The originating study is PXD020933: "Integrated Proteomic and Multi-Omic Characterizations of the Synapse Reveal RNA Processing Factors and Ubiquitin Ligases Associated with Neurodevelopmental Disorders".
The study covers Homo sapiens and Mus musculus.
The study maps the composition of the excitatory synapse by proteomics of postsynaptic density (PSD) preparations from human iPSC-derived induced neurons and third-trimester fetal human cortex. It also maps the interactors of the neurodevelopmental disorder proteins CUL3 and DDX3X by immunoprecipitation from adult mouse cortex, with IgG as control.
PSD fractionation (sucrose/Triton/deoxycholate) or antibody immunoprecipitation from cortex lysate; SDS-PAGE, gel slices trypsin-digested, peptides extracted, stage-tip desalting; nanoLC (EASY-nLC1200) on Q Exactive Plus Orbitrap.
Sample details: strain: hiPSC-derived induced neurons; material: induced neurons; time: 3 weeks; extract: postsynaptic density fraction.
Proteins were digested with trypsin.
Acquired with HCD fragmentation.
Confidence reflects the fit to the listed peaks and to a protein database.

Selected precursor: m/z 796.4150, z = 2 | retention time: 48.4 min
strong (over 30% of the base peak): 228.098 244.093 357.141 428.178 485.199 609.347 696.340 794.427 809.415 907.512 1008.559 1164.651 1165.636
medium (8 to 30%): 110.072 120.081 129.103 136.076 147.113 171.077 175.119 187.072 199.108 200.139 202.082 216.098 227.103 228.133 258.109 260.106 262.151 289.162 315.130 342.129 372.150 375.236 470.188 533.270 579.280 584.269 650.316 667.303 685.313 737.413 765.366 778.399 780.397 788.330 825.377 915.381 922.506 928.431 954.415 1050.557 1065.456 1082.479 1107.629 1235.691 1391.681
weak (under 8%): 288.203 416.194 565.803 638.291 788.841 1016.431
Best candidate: (ac)-AGGEAGVTLGQPHLSR - 99%
Mods: acetylation on the N-terminus | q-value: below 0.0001 | Residues whose order the peaks leave open: A1-G2, P12-H13
Peaks accounted for:
y1	175.119
y2	262.151
y3	375.236
y5	609.347
y6	737.413
y7	794.427
y8	907.512
y9	1008.559
y10	1107.629
y11	1164.651
y12	1235.691
b2	171.077
b3	228.098
b4	357.141
b5	428.178
b6	485.199
b7	584.269
b8	685.313
b8-18	667.303
b9-18	780.397
internal-GE	187.072
internal-AGV	228.133
internal-GGE	244.093
internal-GEA	258.109
internal-GGEA	315.130
immonium H	110.072
Probable second peptide in the scan: SNPEDQILYQTER/2 at m/z 796.88, with b2 202.082, y4 533.270, y6 809.415, y7 922.506, y8 1050.557, y11 1391.681